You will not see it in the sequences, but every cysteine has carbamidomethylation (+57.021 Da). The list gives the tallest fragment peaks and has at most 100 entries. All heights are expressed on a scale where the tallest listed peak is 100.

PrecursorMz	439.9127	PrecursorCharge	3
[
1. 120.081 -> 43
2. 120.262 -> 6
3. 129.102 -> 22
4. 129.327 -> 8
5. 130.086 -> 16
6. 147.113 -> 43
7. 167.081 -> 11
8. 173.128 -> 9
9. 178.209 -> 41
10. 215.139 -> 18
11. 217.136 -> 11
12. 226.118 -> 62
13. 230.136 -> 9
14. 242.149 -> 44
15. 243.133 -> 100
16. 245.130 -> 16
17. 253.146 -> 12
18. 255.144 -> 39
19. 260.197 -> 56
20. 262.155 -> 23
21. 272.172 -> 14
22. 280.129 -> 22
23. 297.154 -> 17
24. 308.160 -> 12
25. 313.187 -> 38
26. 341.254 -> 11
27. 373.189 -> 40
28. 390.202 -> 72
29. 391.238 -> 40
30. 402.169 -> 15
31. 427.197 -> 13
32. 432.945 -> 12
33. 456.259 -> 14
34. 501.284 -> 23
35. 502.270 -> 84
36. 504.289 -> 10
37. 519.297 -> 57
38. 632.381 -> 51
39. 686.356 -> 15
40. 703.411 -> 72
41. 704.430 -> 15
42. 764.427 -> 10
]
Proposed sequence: LEFPQAIQMLK
Estimated probability: 99%
Modified residues: none | Calculated mass: 1316.7162 Da | Matched intensity: 76% | Backbone bonds with an ion: 8 of 10 | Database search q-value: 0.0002 | Residues the ladder does not order: L1-E2, P4-Q5
Marked peaks: b2 243.133; y4-NH3 502.270; y6 703.411; b3 390.202; internal PQ 226.118; y4 519.297; y2 260.197; y5 632.381; internal IQ 242.149; y1 147.113; imm(F) 120.081; internal FPQ 373.189; y3 391.238; internal QAI 313.187; y4-H2O 501.284; y1-H2O 129.102; a2 215.139; internal PQA 297.154; internal FP 245.130; y1-NH3 130.086; b6 686.356; y8-NH3(2+) 456.259

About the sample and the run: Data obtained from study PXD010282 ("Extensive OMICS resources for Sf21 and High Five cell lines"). Species in the dataset: Spodoptera frugiperda and Trichoplusia ni. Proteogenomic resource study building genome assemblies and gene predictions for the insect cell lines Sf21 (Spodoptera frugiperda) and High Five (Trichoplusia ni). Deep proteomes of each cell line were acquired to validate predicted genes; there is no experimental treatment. Sample conditions: strain: High Five; material: cells; extract: tryptic peptides, high pH reversed-phase prefractionated; method: MaxQuant Andromeda peak list, HCD FTMS. Protein digestion was performed with trypsin. Multiply charged fragments may be listed at their singly charged m/z, since the data were charge-deconvoluted.